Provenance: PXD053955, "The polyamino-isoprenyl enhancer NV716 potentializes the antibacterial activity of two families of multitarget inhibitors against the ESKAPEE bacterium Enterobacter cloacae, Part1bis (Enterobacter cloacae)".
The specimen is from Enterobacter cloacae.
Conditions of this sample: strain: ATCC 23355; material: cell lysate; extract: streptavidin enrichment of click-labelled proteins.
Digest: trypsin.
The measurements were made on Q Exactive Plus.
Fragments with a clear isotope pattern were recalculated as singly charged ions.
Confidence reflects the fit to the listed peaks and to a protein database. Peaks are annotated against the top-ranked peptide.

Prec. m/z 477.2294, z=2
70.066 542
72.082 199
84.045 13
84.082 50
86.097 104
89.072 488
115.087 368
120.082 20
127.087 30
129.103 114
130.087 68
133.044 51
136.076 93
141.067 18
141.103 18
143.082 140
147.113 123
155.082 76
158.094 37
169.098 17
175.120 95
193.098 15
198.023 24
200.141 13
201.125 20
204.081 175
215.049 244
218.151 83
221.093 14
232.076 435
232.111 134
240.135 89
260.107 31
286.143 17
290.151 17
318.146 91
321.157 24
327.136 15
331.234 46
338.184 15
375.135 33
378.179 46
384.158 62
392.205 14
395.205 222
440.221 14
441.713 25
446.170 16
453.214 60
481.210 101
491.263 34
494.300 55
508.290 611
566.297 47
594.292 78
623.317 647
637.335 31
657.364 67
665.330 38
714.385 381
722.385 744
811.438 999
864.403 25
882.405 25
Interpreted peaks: 175.12 y1, 338.18 y2, 395.21 y3, 508.29 y4, 623.32 y5, 722.39 y6, 441.71 y7²⁺, 232.08 b2, 446.17 b4, 158.09 y1-NH3, 321.16 y2-NH3, 378.18 y3-NH3, 491.26 y4-NH3, 864.40 y7-H2O, 204.08 a2, 193.10 int GY-CO, 221.09 int GY, 232.11 int C[Carbamidomethyl]V-CO, 260.11 int C[Carbamidomethyl]V, 286.14 int DIG, 375.14 int C[Carbamidomethyl]VD, 72.08 imm. V, 86.10 imm. L/I, 133.04 imm. C(cam), 136.08 imm. Y
What it could be:
1. AC[Carbamidomethyl]VDIGYR	99%
Calculated monoisotopic mass: 952.4437 Da | Precursor mass error: +0.6 ppm | Intensity explained: 45% | Bonds covered: 7 of 7 | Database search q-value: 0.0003 | From protein: Biotin carboxylase (accC, A0A144GKI1) | Taxon: Enterobacter cloacae